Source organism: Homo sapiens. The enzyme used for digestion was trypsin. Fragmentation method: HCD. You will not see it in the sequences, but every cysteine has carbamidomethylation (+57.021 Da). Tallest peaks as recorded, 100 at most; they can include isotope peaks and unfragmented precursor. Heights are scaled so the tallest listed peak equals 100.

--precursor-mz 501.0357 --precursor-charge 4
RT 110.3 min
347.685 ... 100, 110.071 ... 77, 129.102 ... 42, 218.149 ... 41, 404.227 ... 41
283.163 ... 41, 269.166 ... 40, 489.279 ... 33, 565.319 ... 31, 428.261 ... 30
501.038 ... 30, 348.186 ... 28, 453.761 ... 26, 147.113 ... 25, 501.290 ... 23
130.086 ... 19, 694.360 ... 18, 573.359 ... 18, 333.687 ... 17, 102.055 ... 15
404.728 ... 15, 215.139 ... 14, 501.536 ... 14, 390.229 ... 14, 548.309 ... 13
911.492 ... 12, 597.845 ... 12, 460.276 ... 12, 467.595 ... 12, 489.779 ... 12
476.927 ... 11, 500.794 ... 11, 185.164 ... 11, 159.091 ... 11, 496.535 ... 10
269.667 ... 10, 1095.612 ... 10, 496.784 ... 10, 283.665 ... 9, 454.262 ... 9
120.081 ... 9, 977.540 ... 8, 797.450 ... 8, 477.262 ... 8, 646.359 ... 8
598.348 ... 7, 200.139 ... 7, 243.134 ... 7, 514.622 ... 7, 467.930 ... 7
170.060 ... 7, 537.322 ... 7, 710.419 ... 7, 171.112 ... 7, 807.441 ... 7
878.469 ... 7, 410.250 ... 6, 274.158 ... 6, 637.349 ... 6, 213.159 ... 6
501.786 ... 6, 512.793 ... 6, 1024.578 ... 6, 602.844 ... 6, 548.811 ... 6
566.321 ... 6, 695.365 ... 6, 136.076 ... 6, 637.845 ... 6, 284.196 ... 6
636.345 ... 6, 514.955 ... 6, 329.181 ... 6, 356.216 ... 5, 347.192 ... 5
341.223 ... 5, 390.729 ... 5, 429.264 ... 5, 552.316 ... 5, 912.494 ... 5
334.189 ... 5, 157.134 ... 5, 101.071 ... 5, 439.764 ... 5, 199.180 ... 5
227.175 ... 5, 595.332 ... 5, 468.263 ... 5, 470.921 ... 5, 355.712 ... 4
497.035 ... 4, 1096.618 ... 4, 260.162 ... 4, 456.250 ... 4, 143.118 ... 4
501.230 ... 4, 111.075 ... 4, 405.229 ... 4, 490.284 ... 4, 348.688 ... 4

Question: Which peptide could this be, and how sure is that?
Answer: RALSHEIVALNSHLLEAK
Confidence in the match: 99%

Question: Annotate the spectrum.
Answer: 102.055 = E immonium, 110.071 = H immonium, 111.075 = H immonium M+1, 129.102 = y1-H2O, 130.086 = y1-NH3, 143.118 = internal VA-CO, 147.113 = y1, 171.112 = internal VA, 185.164 = internal IV-CO, 199.180 = internal LL-CO, 200.139 = y2-H2O, 213.159 = internal IV, 215.139 = internal EI-CO, 218.149 = y2, 227.175 = internal LL, 243.134 = internal EI, 274.158 = b5-H2O++, 283.163 = b5++, 283.665 = b5++ M+1, 284.196 = internal IVA, 329.181 = y3-H2O, 347.192 = y3, 347.685 = b6++, 348.186 = b6++ M+1, 348.688 = b6++ M+2, 355.712 = y6++, 356.216 = internal LLE, 404.227 = b7++, 404.728 = b7++ M+1, 405.229 = b7++ M+2, 410.250 = b4-H2O, 428.261 = b4, 429.264 = b4 M+1, 453.761 = b8++, 454.262 = b8++ M+1, 456.250 = y8++, 460.276 = y4, 476.927 = b13+++, 477.262 = b13+++ M+1, 489.279 = b9++, 489.779 = b9++ M+1, 490.284 = b9++ M+2, 496.535 = precursor-H2O++++, 496.784 = precursor-H2O++++ M+1, 497.035 = precursor-H2O++++ M+2, 501.038 = precursor++++, 501.290 = precursor++++ M+1, 501.536 = precursor++++ M+2, 501.786 = precursor++++ M+3, 512.793 = y9++, 514.622 = b14+++, 514.955 = b14+++ M+1, 537.322 = a5, 548.309 = y10++, 548.811 = y10++ M+1, 552.316 = b15+++, 565.319 = b5, 566.321 = b5 M+1, 573.359 = y5, 595.332 = b16+++, 597.845 = y11++, 598.348 = y11++ M+1, 602.844 = b11++, 637.349 = b12-H2O++, 637.845 = b12-H2O++ M+1, 646.359 = b12++, 694.360 = b6, 695.365 = b6 M+1, 710.419 = y6, 797.450 = y7, 807.441 = b7, 911.492 = y8, 912.494 = y8 M+1, 1024.578 = y9, 1095.612 = y10, 1096.618 = y10 M+1

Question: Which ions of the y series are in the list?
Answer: y1, y2, y3, y4, y5, y6, y7, y8, y9, y10 and y11.